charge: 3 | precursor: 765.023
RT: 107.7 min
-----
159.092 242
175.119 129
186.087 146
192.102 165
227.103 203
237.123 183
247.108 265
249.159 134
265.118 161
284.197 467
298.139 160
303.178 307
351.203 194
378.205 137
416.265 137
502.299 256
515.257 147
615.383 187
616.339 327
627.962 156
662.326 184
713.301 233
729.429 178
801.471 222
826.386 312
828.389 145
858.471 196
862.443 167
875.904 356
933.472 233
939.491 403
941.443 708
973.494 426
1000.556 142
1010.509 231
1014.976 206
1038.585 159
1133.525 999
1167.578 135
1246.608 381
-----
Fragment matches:
* 351.203 = y(3)
* 828.389 = y(15)++
* 941.443 = y(17)++
* 627.962 = y(17)+++
* 1014.976 = y(18)++
* 265.118 = b(2)
* 247.108 = b(2)-H2O
* 237.123 = a(2)
* 159.092 = W immonium
Sequence: YTFPEGERDAWGTDFAVGFK (prob. 60%); alternatively anything else (prob. 40%)

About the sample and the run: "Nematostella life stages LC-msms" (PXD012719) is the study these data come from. Sample from Nematostella vectensis. Proteolytic enzyme: trypsin. Setup: Q Exactive, HCD.